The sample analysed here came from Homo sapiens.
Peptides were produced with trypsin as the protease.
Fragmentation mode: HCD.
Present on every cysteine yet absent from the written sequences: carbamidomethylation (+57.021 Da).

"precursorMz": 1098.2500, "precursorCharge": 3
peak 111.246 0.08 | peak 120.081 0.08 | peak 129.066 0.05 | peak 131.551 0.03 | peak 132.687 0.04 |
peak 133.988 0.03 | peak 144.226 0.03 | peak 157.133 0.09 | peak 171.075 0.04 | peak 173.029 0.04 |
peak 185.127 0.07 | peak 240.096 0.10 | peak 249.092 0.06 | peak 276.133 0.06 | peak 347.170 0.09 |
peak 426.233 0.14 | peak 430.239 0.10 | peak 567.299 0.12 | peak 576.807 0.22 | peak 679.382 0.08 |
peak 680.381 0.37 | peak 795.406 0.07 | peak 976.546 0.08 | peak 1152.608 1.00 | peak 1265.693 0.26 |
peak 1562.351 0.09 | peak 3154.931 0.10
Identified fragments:
  120.081 imm(F)
  157.133 a2+
  185.127 b2+
  276.133 QF internal
  426.233 PSLQ internal
  430.239 y4+
  567.299 y5+
  576.807 y10++
  680.381 y6+
  795.406 y7+
  1152.608 y10+
  1265.693 y11+
Interpretation: AIEQFQTENGVLLPSLQSALPFLDLHGTPR with an M+1 precursor (uncertain, 60%)
Observed mass: 3291.728 Da (M+1 peak)